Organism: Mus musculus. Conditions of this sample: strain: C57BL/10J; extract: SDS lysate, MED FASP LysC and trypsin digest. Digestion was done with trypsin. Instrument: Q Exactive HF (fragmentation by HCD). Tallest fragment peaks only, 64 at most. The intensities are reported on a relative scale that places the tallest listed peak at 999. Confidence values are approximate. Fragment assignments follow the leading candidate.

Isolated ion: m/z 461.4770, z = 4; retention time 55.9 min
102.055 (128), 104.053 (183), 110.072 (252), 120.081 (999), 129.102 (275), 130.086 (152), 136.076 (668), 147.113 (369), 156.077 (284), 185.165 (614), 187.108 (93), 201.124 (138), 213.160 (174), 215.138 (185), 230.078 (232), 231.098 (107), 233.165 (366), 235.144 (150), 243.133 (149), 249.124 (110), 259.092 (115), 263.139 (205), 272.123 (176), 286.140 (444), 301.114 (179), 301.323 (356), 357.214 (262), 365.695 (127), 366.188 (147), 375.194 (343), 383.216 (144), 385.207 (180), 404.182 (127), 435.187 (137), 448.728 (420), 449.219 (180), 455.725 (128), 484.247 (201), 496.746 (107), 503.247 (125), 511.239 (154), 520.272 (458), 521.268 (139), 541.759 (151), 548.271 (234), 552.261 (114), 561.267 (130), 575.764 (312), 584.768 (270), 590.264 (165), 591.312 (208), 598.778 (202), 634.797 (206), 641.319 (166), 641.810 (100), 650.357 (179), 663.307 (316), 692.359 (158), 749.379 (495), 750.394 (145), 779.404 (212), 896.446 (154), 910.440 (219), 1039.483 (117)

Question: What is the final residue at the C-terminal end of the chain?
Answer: Residue: histidine (H).

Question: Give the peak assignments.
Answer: 156.08 y1, 383.22 y3, 520.27 y4, 591.31 y5, 692.36 y6, 749.38 y7, 375.19 y7(2+), 896.45 y8, 448.73 y8(2+), 484.25 y9(2+), 541.76 y10(2+), 598.78 y11(2+), 286.14 b3, 385.21 b4, 548.27 b5, 366.19 y3-NH3, 503.25 y4-NH3, 590.26 y11-NH3(2+), 357.21 a4, 230.08 int(ND), 235.14 int(VY-CO), 263.14 int(VY), 272.12 int(GDV), 301.11 int(NDA), 435.19 int(GDVY), 110.07 imm H, 120.08 imm F, 136.08 imm Y

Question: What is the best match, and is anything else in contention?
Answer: {"LGDVYVNDAFGTAHRAH": "almost certain, 99%"}

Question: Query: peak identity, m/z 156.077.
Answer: m/z 156.077 corresponds to y1, i.e. the last residue (H), charge 1+.